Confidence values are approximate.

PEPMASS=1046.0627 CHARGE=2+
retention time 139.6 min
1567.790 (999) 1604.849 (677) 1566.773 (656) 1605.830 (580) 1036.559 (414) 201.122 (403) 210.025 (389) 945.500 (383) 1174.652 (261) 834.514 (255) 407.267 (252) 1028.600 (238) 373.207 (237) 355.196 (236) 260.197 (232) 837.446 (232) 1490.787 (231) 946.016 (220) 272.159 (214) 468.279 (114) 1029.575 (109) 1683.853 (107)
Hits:
1. SLATLNSTQQPDRTGLFLK at M+1, probable
Modifications: none | Chemical formula: C91H152N26O30 | Observed mass: 2090.111 Da (M+1 peak) | Order not fixed by the main ion series: S1-L2, S7-Q9, Q10-D12, R13-L16, L18-K19
Annotated peaks:
- 201.122: b2+
- 260.197: y2+
- 272.159: b3+
- 355.196: b4-H2O+
- 373.207: b4+
- 407.267: y3+
- 468.279: b5-H2O+
- 834.514: y7+
- 945.500: y17++
- 1029.575: y9-NH3+
- 1036.559: parent-H2O++
- 1174.652: y10+
- 1490.787: y13+
- 1604.849: y14+
- 1683.853: b16+

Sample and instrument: Origin (species): Pseudomonas putida KT2440. Sample details: strain: PaW85 (KT2440 isogenic); material: whole cells; genotype: wild type; medium: M9 glucose + casamino acids; time: mid-log phase. The sample was digested using trypsin. Instrument: LTQ Orbitrap XL.